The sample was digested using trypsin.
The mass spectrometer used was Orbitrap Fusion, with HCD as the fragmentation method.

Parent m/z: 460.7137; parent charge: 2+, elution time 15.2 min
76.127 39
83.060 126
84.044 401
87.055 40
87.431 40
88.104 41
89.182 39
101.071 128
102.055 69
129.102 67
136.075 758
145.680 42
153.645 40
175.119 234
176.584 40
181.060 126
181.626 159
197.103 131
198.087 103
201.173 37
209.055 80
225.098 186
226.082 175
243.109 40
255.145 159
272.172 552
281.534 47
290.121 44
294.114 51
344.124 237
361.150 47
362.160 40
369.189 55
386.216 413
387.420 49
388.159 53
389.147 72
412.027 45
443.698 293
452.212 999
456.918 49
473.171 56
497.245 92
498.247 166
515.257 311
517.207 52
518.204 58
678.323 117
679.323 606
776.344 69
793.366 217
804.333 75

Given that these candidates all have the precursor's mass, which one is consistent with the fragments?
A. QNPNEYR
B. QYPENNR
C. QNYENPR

Answer: C

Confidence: 0.99
What each peak is:
m/z 84.044: imm. E-H2O
m/z 87.055: imm. N
m/z 101.071: a(1)
m/z 102.055: imm. E
m/z 136.075: imm. Y
m/z 175.119: y(1)
m/z 225.098: b(2)-H2O
m/z 226.082: b(2)-NH3
m/z 243.109: b(2)
m/z 255.145: y(2)-NH3
m/z 272.172: y(2)
m/z 369.189: y(3)-NH3
m/z 386.216: y(3)
m/z 388.159: b(3)-H2O
m/z 389.147: b(3)-NH3
m/z 497.245: y(4)-H2O
m/z 515.257: y(4)
m/z 517.207: b(4)-H2O
m/z 678.323: y(5)